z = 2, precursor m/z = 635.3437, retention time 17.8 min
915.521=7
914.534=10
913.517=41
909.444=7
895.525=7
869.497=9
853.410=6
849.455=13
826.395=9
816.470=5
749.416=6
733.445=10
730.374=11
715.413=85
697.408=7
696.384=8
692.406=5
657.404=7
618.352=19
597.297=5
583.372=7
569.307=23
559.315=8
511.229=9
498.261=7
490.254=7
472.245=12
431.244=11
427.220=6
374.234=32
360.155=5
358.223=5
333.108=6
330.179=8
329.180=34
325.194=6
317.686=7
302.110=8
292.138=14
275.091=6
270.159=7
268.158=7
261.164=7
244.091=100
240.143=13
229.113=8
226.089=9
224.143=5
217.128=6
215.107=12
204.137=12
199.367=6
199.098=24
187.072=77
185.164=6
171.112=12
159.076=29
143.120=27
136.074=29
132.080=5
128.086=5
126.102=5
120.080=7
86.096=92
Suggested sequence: DAGIPTPPFGVAK - 99%
PTMs: none | Theoretical neutral mass: 1268.6765 Da | Matched intensity: 58% | Bonds covered: 7 of 12 | Organism: Apis mellifera | Stretches of unproven order: D1-A2, P8-F9, G10-K13
Interpreted peaks: imm. L/I = 86.096; imm. F = 120.080; int(GI-CO) = 143.120; a2 = 159.076; int(GI) = 171.112; b2 = 187.072; b3-H2O = 226.089; b3 = 244.091; y7²⁺ = 358.223; y4 = 374.234; y12-NH3²⁺ = 569.307; int(PTPPFG) = 597.297; y6 = 618.352; y7 = 715.413; y8 = 816.470; y9-H2O = 895.525; y9 = 913.517; y9+i = 914.534

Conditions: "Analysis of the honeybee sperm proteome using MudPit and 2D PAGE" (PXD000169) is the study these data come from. The biological source of the sample is Apis mellifera. Recorded for this sample: material: sperm; time: adult male, 2-3 weeks after emergence; method: MudPIT, strong cation exchange then C18, Agilent QTOF. The peptides come from proteins digested with trypsin.